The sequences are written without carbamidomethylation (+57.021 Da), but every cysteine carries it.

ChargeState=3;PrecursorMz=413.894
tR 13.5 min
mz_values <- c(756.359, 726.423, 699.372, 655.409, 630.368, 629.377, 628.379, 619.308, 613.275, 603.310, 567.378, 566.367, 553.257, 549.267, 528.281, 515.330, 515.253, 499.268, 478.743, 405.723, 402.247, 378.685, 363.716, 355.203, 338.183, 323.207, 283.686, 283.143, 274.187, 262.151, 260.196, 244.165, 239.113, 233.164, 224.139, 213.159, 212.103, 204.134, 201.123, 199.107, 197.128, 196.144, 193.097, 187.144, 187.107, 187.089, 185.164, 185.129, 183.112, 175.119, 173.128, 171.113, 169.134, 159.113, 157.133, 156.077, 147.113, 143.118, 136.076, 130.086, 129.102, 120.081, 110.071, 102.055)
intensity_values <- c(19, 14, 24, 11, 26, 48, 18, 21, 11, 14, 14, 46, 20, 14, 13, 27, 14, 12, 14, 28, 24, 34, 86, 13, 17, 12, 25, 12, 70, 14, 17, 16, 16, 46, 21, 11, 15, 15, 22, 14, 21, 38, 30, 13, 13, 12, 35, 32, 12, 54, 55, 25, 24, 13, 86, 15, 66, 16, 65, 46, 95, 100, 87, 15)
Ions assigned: 102.055 -> imm E; 110.071 -> imm H; 129.102 -> y1-H2O; 130.086 -> y1-NH3; 147.113 -> y1; 157.133 -> a2; 185.129 -> b2; 187.107 -> y2-NH3; 204.134 -> y2; 338.183 -> internal SIH; 378.685 -> y7++; 478.743 -> y9++; 528.281 -> y10++; 619.308 -> y6; 756.359 -> y7
Peptide candidates:
- ALVSIHSQEAGK: 99%
Modified residues: none
Theoretical neutral mass: 1238.6619 Da
Share of listed intensity explained: 31%
Cleavages seen: 6 of 11
Precursor neutral mass: 1238.660 Da
Order not shown by the fragments: A1-L2, S4-I5, S7-A10

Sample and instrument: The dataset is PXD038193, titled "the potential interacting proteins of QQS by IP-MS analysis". The origin of the sample is Arabidopsis thaliana. Experimental condition: material: anthers; time: flower stage 12-15; genotype: QQS overexpression (35S:QQS-Flag); extract: anti-FLAG immunoprecipitation. Protease for the digest: trypsin. Which instrument and fragmentation? LTQ and HCD.